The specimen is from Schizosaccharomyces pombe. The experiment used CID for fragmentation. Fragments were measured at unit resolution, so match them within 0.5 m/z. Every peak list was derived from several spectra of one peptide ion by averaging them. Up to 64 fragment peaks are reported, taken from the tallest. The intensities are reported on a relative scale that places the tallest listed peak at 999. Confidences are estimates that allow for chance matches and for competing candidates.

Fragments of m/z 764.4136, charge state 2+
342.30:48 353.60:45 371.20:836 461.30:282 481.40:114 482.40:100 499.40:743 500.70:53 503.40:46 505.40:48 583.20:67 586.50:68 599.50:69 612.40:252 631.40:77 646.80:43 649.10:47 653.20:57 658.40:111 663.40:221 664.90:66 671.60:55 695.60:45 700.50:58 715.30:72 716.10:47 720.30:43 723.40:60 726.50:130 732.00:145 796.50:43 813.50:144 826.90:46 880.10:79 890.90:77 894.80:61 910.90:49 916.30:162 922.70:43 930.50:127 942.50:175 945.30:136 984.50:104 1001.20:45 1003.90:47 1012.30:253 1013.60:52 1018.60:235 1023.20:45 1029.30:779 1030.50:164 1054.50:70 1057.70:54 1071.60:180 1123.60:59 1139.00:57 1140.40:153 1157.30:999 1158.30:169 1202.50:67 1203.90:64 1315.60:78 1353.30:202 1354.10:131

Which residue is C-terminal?
Arginine, written R.

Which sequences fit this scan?
VILMEESNIQPVR
Probability: 99%

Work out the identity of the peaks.
371.20 y(3), 481.40 y(4)-H2O, 499.40 y(4), 586.50 b(5), 612.40 y(5), 658.40 y(11)(2+), 715.30 b(6), 726.50 y(6), 796.50 y(7)-NH3, 813.50 y(7), 916.30 b(8), 942.50 y(8), 1029.30 b(9), 1030.50 b(9) iso1, 1054.50 y(9)-NH3, 1071.60 y(9), 1157.30 b(10), 1158.30 b(10) iso1, 1202.50 y(10), 1315.60 y(11)

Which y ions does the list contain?
y3, y4, y5, y6, y7, y8, y9, y10 and y11.

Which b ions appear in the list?
b5, b6, b8, b9 and b10.

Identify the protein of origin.
Serine/threonine-protein phosphatase ppe1 (ppe1, P36614), residues 31 to 43.